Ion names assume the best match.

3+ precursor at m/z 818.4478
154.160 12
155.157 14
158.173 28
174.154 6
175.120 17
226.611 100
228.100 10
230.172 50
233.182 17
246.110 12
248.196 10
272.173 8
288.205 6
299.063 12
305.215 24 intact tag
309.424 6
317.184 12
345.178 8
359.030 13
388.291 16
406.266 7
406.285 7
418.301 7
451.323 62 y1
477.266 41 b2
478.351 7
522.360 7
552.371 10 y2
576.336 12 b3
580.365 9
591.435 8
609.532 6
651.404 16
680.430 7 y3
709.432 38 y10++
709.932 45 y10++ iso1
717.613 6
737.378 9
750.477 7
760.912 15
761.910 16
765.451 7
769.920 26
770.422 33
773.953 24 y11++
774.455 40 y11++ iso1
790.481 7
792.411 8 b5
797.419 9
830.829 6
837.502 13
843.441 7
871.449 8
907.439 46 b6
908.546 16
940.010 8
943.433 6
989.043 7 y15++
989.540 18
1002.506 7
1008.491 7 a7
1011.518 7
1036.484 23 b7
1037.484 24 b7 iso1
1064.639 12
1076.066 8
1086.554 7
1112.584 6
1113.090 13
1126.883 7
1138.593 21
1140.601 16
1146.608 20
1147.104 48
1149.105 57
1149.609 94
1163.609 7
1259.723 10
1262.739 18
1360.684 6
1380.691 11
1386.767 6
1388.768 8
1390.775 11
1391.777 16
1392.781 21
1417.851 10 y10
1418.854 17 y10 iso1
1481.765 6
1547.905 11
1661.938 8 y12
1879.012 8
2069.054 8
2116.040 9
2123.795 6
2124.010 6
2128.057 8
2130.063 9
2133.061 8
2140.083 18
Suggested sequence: (+304.21)-GDVSEDEPSLGRLNQTK(+304.21) (secure, 99%)
Precursor mass error: +6.6 ppm
Intensity explained: 28%
Species: Mus musculus

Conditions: The sample was sourced from Mus musculus. Sample conditions: run type: fraction series; material: neocortex; fraction: basic pH fraction 54. The proteins had been digested by trypsin. Instrument: Orbitrap Exploris 480 (fragmentation by HCD).